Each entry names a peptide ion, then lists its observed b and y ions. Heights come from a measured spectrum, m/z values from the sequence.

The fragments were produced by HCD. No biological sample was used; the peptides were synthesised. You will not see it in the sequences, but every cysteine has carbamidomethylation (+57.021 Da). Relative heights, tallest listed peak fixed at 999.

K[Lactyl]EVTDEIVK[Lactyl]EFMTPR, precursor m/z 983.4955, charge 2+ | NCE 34
(175.119,718) y1, (272.172,444) y2, (330.166,999) b2, (373.219,238) y3, (429.234,509) b3, (651.328,256) y5,
(780.371,358) y6, (980.487,401) y7, (1079.555,288) y8, (1192.639,215) y9, (1321.682,170) y10, (1537.757,210) y12,
(1636.825,145) y13

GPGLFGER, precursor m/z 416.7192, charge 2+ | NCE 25
(155.081,190) b2, (175.119,40) y1, (212.103,240) b3, (325.187,130) b4, (361.183,270) y3, (388.208,370) y7++,
(472.255,40) b5, (508.251,999) y4, (621.336,150) y5, (678.357,739) y6

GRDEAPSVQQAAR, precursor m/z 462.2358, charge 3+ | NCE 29
(175.119,150) y1, (246.156,120) y2, (265.122,30) b5++, (287.159,40) y5++, (313.648,140) b6++, (317.193,330) y3,
(329.157,20) b3, (336.693,20) y6++, (357.164,80) b7++, (406.698,50) b8++, (428.735,100) y8++, (445.252,709) y4,
(458.199,190) b4, (470.728,20) b9++, (529.237,649) b5, (534.757,20) b10++, (570.276,10) b11++, (573.310,999) y5,
(626.289,20) b6, (672.379,150) y6, (713.321,629) b7, (759.411,150) y7, (812.390,210) b8, (856.464,30) y8,
(940.448,50) b9

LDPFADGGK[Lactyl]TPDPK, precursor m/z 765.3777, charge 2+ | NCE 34
(147.113,192) y1, (229.118,90) b2, (244.166,999) y2, (326.171,49) b3, (456.245,275) y4, (544.277,57) b5,
(557.293,70) y5, (651.322,209) y12++, (814.430,98) y7, (871.452,259) y8, (986.479,460) y9, (1057.516,528) y10,
(1204.584,201) y11, (1301.637,81) y12

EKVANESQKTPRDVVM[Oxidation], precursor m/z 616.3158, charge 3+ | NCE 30
(166.053,687) y1, (258.145,87) b2, (265.122,112) y2, (357.213,187) b3, (364.190,12) y3, (366.689,25) y6++,
(417.213,25) y7++, (428.250,25) b4, (481.260,62) y8++, (545.290,25) y9++, (558.288,62) b10++, (588.806,112) y10++,
(635.318,25) y5, (653.327,100) y11++, (671.336,12) b6, (710.348,187) y12++, (732.371,425) y6, (742.379,50) b13++,
(745.867,662) y13++, (758.368,25) b7, (791.913,100) b14++, (795.401,999) y14++, (833.419,350) y7, (841.447,237) b15++,
(859.449,37) y15++, (886.427,25) b8, (961.514,87) y8, (1014.521,12) b9, (1089.572,25) y9, (1176.604,12) y10

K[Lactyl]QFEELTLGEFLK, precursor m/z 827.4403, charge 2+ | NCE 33
(147.113,258) y1, (260.197,132) y2, (329.182,901) b2, (407.265,185) y3, (476.250,309) b3, (536.308,79) y4,
(593.329,468) y5, (605.293,36) b4, (706.413,252) y6, (734.336,53) b5, (807.461,419) y7, (920.545,311) y8,
(1049.588,328) y9, (1178.630,378) y10, (1325.699,999) y11, (1453.757,86) y12

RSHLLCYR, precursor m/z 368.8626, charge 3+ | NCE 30
(175.119,260) y1, (191.103,160) b3++, (244.140,70) b2, (247.645,60) b4++, (338.182,120) y2, (381.199,999) b3,
(494.283,210) b4, (498.213,639) y3, (607.367,20) b5, (611.297,549) y4, (724.381,100) y5

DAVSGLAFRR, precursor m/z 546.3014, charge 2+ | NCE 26
(175.119,140) y1, (187.071,70) b2, (286.140,60) b3, (360.219,20) y6++, (373.172,20) b4, (403.735,30) y7++,
(430.193,20) b5, (453.269,70) y8++, (488.788,999) y9++, (543.277,20) b6, (549.326,30) y4, (719.431,10) y6,
(806.463,60) y7, (917.484,110) b9

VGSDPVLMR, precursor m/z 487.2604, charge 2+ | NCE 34
(157.097,220) b2, (175.119,162) y1, (244.129,40) b3, (306.159,37) y2, (308.186,138) y5++, (359.156,50) b4,
(419.243,100) y3, (456.209,13) b5, (518.312,79) y4, (615.365,999) y5, (730.392,65) y6, (799.402,6) b8,
(817.424,121) y7, (874.445,385) y8